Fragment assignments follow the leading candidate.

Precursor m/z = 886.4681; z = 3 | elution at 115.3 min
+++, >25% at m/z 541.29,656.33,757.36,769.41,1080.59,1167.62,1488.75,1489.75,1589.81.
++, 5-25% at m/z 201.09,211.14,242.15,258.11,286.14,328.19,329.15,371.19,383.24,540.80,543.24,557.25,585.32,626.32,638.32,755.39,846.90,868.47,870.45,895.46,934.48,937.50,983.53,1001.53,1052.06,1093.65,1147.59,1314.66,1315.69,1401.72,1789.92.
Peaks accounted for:
y3 +HVK: 383.24
y5 +NE: 626.32
y6 +M: 757.36
y7 +L: 870.45
y8 +L: 983.53
y9 +P: 1080.59
y9^2+: 540.80
y10 +S: 1167.62
y11 +F: 1314.66
y12 +S: 1401.72
y13 +S: 1488.75
y14 +T: 1589.81
y16 +SI: 1789.92
y16^2+: 895.46
y18^2+ +IV: 1001.53
b3 +LGA: 242.15
b4 +E: 371.19
b6 +AD: 557.25
b7 +V: 656.33
b8 +I: 769.41
b9 +V: 868.47
b7-H2O: 638.32
b10-H2O: 937.50
int(AE): 201.09
int(PL): 211.14
int(GAE): 258.11
int(ADV): 286.14
int(DVI): 328.19
int(GAEA): 329.15
y13 isotope: 1489.75
Possible identities:
- LGAEADVIVSITSSFSPLLMNEHVK	secure, 99%
Calculated monoisotopic mass: 2656.3782 Da | Share of listed intensity explained: 85% | From protein: Iminosuccinate reductase (bhcD, A1B8Z0) | Location: 187-211 | Protein's organism: Paracoccus denitrificans | Neutral mass: 2656.382 Da | Order not shown by the fragments: L1-A3, A5-D6, S10-I11, N21-E22, H23-K25

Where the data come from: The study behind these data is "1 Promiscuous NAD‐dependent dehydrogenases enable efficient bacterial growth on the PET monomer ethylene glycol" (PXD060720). The biological material was derived from Paracoccus denitrificans SD1. Sample details: material: cells. Protease used: trypsin. Instrument used: Orbitrap Exploris 480. Fragmentation used: HCD.